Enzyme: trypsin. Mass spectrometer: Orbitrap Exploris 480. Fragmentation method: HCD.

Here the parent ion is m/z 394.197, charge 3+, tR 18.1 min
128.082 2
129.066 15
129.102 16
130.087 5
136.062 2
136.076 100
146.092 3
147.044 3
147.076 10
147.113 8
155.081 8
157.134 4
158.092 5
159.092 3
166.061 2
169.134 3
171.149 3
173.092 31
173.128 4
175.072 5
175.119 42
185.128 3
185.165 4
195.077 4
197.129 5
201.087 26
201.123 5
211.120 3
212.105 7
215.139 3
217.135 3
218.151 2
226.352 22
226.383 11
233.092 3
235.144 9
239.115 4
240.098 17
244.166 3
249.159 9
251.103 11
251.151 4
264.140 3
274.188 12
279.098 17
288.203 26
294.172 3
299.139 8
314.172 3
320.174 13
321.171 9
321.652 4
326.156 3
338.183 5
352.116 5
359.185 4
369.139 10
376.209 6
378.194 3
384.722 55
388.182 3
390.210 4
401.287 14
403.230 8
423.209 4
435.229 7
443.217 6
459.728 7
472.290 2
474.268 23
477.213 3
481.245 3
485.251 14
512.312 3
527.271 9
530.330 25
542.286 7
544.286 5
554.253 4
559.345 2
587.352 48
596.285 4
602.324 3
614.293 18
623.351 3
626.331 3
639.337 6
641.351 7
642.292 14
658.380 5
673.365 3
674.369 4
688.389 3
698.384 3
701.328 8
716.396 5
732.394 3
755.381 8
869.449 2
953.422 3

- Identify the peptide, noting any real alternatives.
  VYYIDHTNR
Certainty: firm

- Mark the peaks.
    136.08 immonium Y
  158.09 y1-17
  175.12 y1
  235.14 a2
  264.14 y4^2+
  321.65 y5^2+
  378.19 y6^2+
  390.21 y3
  459.73 y7^2+
  527.27 y4
  642.29 y5
  755.38 y6

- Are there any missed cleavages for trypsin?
  No site was missed.

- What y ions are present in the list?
  y1, y3, y4, y5, y6 and y7.